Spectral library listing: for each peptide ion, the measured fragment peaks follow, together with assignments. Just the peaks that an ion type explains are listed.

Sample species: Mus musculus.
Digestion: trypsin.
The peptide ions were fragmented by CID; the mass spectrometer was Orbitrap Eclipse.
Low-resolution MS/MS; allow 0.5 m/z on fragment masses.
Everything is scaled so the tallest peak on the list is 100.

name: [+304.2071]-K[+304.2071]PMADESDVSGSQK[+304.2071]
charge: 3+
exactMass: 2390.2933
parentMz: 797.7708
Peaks
369.33 [5] (b1++)
451.25 [12] (y1+)
519.06 [3] (b4++)
562.43 [4] (y2-NH3+)
576.55 [41] (b5++)
579.41 [10] (y2+)
641.00 [11] (b6++)
666.45 [10] (y3+)
684.45 [4] (b7++)
723.54 [25] (y4+)
724.47 [2] (y4+ iso1)
733.01 [3] (b8-H2O++)
737.62 [13] (b1+)
741.98 [100] (b8++)
810.76 [24] (y5+)
826.17 [5] (b10-H2O++)
827.93 [5] (y13++)
835.15 [23] (b10++)
863.55 [13] (b11++)
891.64 [3] (y6-H2O+)
907.10 [13] (b12++)
909.76 [23] (y6+)
910.73 [2] (y6+ iso1)
971.07 [11] (b13++)
1024.74 [4] (y7+)
1111.64 [6] (y8+)
1222.72 [3] (y9-H2O+)
1240.85 [19] (y9+)
1355.78 [3] (y10+)
1482.89 [3] (b8+)
1654.95 [11] (y13+)
Est. probability: 0.99

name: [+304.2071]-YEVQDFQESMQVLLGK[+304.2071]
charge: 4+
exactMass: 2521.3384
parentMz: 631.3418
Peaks
451.45 [25] (y1+)
452.30 [3] (y1+ iso1)
508.56 [91] (y2+)
509.65 [19] (y2+ iso1)
597.41 [19] (b2+)
598.40 [5] (b2+ iso1)
621.42 [16] (y3+)
672.67 [100] (b8++)
696.49 [7] (b3+)
716.14 [8] (b9++)
895.03 [17] (b12++)
939.54 [23] (b5+)
940.61 [4] (b5+ iso1)
951.51 [13] (b13++)
Est. probability: 0.99

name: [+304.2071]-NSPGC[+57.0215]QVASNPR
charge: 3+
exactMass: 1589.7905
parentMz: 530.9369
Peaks
272.25 [22] (y2+)
322.28 [4] (y6++)
386.31 [21] (y3+)
410.86 [18] (b5++)
419.37 [17] (b1+)
420.23 [2] (b1+ iso1)
466.14 [17] (y8++ or b6-H2O++)
473.41 [30] (y4+)
474.93 [58] (b6++)
494.84 [8] (y9++)
515.67 [55] (b7-H2O++)
524.31 [36] (b7++)
526.40 [3] (y5-H2O+)
543.37 [7] (y10++)
544.50 [100] (y5+)
560.06 [65] (b8++)
603.47 [22] (b3+)
604.61 [2] (b3+ iso1)
643.44 [25] (y6+)
644.56 [5] (y6+ iso1)
651.46 [18] (b10-H2O++)
660.42 [18] (b4+ or b10++)
771.60 [13] (y7+)
820.50 [7] (b5+)
821.53 [2] (b5+ iso1)
948.57 [9] (b6+)
949.40 [1] (b6+ iso1)
Est. probability: 0.99